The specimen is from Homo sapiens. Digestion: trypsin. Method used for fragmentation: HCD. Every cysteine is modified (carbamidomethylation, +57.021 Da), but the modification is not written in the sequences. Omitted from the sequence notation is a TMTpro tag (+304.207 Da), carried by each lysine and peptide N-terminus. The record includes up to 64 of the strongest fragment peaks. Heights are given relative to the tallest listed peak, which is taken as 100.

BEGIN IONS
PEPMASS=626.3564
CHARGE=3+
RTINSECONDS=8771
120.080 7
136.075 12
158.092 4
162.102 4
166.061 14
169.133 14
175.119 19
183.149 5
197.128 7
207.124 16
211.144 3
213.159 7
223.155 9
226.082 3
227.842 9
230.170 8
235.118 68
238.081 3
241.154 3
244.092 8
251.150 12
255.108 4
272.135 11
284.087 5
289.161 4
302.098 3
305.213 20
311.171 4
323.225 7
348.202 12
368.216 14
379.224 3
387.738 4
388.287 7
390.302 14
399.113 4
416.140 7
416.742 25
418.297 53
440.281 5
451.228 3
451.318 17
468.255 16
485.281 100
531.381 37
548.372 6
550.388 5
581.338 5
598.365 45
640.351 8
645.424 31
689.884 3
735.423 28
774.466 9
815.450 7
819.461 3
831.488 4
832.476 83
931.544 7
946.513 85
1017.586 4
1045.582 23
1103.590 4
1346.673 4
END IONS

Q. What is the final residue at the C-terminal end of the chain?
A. The residue is arginine (R).

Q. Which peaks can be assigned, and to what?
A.
y1 +R 175.119
y2 +N 289.161
y4 +PV 485.281
y5 +L 598.365
y6 +H 735.423
y6(2+) 368.216
y7 +P 832.476
y7(2+) 416.742
y8 +V 931.544
y10 +GD 1103.590
y12 +NE 1346.673
b1 +L 418.297
b2 +I 531.381
b3 +N 645.424
b4 +E 774.466
b5 +G 831.488
b6 +D 946.513
b7 +V 1045.582
b9(2+) +PH 640.351
y1-NH3 158.092
y2-NH3 272.135
y4-NH3 468.255
y5-NH3 581.338
y7-NH3 815.450
a1 390.302
a7 1017.586
internal-VP-CO 169.133
internal-LP-CO 183.149
internal-VP 197.128
internal-PH-CO 207.124
internal-LP 211.144
internal-HL-CO 223.155
internal-NE-H2O 226.082
internal-PH 235.118
internal-NE 244.092
internal-HL 251.150
internal-EGD-H2O 284.087
internal-EGD 302.098
internal-PVN 311.171
internal-PHL 348.202
internal-NEGD 416.140
tag ion 305.213

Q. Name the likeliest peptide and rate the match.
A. LINEGDVPHLPVNR, probability 0.99

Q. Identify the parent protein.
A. Bromodomain and WD repeat-containing protein 3 (BRWD3, Q6RI45), residues 662 to 675.